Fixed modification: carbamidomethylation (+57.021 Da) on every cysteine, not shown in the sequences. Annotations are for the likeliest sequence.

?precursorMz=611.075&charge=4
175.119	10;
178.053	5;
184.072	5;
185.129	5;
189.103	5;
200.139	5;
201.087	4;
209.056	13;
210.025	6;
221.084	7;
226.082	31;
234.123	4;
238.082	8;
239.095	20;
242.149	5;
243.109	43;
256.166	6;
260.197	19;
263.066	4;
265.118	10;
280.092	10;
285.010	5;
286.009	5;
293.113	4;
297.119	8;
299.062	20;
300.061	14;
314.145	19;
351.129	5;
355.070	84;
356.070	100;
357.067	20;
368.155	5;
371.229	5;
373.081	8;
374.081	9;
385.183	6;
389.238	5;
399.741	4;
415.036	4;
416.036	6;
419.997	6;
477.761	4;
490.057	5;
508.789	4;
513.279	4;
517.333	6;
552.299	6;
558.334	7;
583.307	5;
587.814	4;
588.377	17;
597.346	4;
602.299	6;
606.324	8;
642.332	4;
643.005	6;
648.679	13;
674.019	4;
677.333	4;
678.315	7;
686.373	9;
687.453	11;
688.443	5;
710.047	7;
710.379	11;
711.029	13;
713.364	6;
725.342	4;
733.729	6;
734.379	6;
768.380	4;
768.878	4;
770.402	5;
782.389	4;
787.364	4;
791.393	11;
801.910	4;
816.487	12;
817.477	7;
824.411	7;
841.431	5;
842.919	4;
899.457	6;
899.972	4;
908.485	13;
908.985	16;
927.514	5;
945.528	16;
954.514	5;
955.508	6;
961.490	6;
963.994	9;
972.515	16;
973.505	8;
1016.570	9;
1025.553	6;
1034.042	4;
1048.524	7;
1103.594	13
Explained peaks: 260.197 is y2, 389.238 is y3, 517.333 is y4, 588.377 is y5, 816.487 is y7, 945.528 is y8, 1016.570 is y9, 508.789 is y9++, 1103.594 is y10, 552.299 is y10++, 587.814 is y11++, 801.910 is y15++, 908.485 is y17++, 972.515 is y18++, 648.679 is y18+++, 686.373 is y19+++, 710.047 is y20+++, 733.729 is y21+++, 243.109 is b2, 314.145 is b3, 385.183 is b4, 713.364 is b14++, 371.229 is y3-H2O, 399.741 is y7-H2O++, 927.514 is y8-H2O, 899.972 is y17-NH3++, 963.994 is y18-NH3++, 226.082 is b2-NH3, 297.119 is b3-NH3, 368.155 is b4-NH3, 256.166 is int(AAI), 710.379 is y20+++ iso1, 908.985 is y17++ iso1
Candidate sequences:
1) NQAAIQGRPPYAASAEEVAKELK (confidence 99%)
Modified residues: none
Bond coverage: 15 of 22
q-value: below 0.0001
Taxon: Homo sapiens
Order taken from the database: N1-Q2, G7-R8, P9-A12, E17-V18, L22-K23

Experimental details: The specimen is from Homo sapiens. Digestion of the proteins employed trypsin.